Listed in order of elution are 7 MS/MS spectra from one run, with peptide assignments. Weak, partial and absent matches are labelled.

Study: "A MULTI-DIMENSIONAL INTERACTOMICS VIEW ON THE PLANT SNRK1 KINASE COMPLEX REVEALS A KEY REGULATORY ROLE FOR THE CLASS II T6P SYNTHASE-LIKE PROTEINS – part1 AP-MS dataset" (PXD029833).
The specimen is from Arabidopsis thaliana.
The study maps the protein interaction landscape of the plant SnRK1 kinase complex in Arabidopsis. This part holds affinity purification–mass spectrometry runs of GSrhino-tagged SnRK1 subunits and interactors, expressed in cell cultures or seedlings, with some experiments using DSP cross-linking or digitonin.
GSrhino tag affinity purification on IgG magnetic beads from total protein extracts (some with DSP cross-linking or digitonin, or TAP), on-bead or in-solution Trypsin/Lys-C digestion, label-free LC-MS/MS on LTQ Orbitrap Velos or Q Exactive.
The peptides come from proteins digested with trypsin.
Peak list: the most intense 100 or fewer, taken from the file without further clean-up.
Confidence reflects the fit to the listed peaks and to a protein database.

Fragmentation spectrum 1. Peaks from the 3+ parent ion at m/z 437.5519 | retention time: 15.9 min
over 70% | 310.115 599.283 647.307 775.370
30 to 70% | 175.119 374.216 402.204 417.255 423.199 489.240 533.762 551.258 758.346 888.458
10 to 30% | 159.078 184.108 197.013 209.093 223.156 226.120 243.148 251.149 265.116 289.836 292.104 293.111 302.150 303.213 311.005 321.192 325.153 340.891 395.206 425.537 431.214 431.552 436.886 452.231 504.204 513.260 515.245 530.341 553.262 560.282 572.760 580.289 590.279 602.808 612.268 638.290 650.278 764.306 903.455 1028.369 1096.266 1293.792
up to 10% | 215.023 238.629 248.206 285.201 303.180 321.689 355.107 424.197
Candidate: IGDHLQSADAQR
Conf.: 99%
Next best: n/a
Theoretical neutral mass: 1309.6375 Da; Measured neutral mass: 1309.634 Da
Fragment annotation:
159.078 int. SA
175.119 y1
223.156 int. HL-CO
251.149 int. HL
303.180 y2
310.115 int. GDH
374.216 y3
395.206 a4
423.199 b4
431.552 precursor-H2O+++
489.240 y4
513.260 y9++
560.282 y5
590.279 y11-H2O++
599.283 y11++
647.307 y6
758.346 y7-NH3
775.370 y7
888.458 y8
Probable co-eluting peptide: NKYEDEINKR [z=3] - b2 243.148, y2 303.213, y3 417.255, y4 530.341, b5 650.278, y7 903.455

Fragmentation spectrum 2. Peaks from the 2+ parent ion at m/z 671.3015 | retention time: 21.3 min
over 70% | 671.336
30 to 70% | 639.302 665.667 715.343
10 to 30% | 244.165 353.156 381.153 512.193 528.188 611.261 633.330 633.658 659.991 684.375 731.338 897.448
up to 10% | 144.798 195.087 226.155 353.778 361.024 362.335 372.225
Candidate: DAGHMVPM(+15.99)DQPK
Conf.: 90%
Next best: n/a
Theoretical neutral mass: 1340.5853 Da; Measured neutral mass: 1340.588 Da
Fragment annotation:
226.155 y2-H2O
244.165 y2
353.156 a4
372.225 y3
381.153 b4
512.193 b5
611.261 b6
639.302 precursor-CH4SO++
731.338 y6
897.448 y8-CH4SO

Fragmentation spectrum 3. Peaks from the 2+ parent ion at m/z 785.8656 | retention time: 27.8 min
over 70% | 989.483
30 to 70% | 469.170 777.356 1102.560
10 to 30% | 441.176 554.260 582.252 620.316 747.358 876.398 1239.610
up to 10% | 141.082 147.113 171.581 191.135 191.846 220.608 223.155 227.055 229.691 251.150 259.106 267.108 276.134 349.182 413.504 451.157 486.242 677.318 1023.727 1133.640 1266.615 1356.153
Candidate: DSEHILENFHSSR
Conf.: 99%
Next best: n/a
Theoretical neutral mass: 1569.7172 Da; Measured neutral mass: 1569.717 Da
Fragment annotation:
223.155 int. HI-CO
251.150 int. HI
267.108 int. EH
349.182 y3
441.176 a4
451.157 b4-H2O
469.170 b4
486.242 y4
554.260 a5
582.252 b5
620.316 y10++
677.318 b6-H2O
747.358 y6
777.356 precursor-NH3++
876.398 y7
989.483 y8
1102.560 y9
1239.610 y10

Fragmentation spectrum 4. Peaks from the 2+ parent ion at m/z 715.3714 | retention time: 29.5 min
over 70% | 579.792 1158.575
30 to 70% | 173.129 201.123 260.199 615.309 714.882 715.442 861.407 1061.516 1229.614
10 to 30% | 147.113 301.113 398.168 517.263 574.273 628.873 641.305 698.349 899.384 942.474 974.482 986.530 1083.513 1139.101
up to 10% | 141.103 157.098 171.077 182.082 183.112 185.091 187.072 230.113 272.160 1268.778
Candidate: SIAPSIYGHEDIK
Conf.: 99%
Next best: n/a
Theoretical neutral mass: 1428.7249 Da; Measured neutral mass: 1428.728 Da
Fragment annotation:
147.113 y1
157.098 int. PS-CO
173.129 a2
183.112 b2-H2O
185.091 int. PS
201.123 b2
260.199 y2
272.160 b3
579.792 y10++
615.309 y11++
698.349 y6
861.407 y7
974.482 y8
1061.516 y9
1158.575 y10
1229.614 y11

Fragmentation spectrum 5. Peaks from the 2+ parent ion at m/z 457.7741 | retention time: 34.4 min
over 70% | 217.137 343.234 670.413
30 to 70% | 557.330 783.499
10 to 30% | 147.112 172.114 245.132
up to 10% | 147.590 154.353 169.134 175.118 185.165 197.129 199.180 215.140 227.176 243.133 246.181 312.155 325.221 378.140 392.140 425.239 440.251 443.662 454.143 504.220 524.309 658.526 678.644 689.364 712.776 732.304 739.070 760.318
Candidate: MLIVDPVK
Conf.: 99%
Next best: n/a
Theoretical neutral mass: 913.5307 Da; Measured neutral mass: 913.534 Da
Fragment annotation:
147.112 y1
169.134 int. PV-CO
197.129 int. PV
199.180 int. LI-CO
217.137 a2
227.176 int. LI
245.132 b2
246.181 y2
312.155 int. VDP
325.221 y3-H2O
343.234 y3
425.239 int. IVDP
440.251 y4-H2O
557.330 y5
670.413 y6
783.499 y7

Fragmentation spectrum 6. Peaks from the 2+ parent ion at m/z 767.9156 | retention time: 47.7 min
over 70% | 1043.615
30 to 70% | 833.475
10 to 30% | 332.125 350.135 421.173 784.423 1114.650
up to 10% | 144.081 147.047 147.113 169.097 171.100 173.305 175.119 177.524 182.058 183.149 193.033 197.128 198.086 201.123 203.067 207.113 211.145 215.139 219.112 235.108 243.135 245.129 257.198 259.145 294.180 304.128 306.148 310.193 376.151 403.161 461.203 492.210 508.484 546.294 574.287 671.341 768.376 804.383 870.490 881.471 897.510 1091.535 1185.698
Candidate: DSFAAPLPFSEILK
Conf.: 90%
Next best: n/a
Theoretical neutral mass: 1533.8079 Da; Measured neutral mass: 1533.817 Da
Fragment annotation:
147.113 y1
169.097 int. AP
183.149 int. PL-CO
203.067 b2
207.113 int. SF-CO
211.145 int. PL
215.139 int. EI-CO
219.112 int. FA
235.108 int. SF
243.135 int. EI
245.129 int. PF
306.148 int. SFA
332.125 b3-H2O
350.135 b3
403.161 b4-H2O
421.173 b4
461.203 int. PFSE
492.210 b5
574.287 int. PFSEI
671.341 int. PLPFSE
833.475 y7
1043.615 y9
1114.650 y10
1185.698 y11

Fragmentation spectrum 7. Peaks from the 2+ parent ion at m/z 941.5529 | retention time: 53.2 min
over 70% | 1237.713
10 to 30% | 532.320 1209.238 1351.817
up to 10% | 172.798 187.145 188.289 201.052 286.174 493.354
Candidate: TLAFVLPILESLVNGPAK
Conf.: 60%
Next best: none of these [40%]
Measured neutral mass: 1881.091 Da
Fragment annotation:
187.145 a2
286.174 b3
532.320 b5
1237.713 y12